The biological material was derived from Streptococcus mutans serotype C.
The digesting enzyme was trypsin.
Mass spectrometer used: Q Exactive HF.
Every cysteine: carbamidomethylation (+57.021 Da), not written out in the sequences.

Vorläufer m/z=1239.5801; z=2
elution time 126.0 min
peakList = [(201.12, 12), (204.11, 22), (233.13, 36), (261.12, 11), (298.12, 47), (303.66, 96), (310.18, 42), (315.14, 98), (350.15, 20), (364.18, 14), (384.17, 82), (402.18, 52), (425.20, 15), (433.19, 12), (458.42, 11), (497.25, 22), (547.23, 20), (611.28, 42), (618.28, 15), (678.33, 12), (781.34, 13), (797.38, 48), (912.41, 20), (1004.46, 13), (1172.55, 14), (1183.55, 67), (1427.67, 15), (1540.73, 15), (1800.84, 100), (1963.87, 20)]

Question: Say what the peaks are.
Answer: 201.12 [internal SI], 233.13 [internal YP-CO], 261.12 [internal YP], 298.12 [b2-NH3+], 310.18 [y2+], 315.14 [b2+], 364.18 [internal SIY], 384.17 [b3-H2O+], 402.18 [b3+], 425.20 [y3+], 497.25 [b4-H2O+], 611.28 [y4+], 618.28 [internal PYLEN(+0.98)], 678.33 [b5+], 797.38 [y6+], 912.41 [y7+], 1183.55 [y10+], 1540.73 [y13+], 1800.84 [y15+], 1963.87 [y16+]

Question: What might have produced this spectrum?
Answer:
- WQSIYPYLEN(+0.98)GTLDSVWDYK | 95%

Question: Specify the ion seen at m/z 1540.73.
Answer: For m/z 1540.73, the assignment is y13+: the last 13 residues (LENGTLDSVWDYK), charge 1+.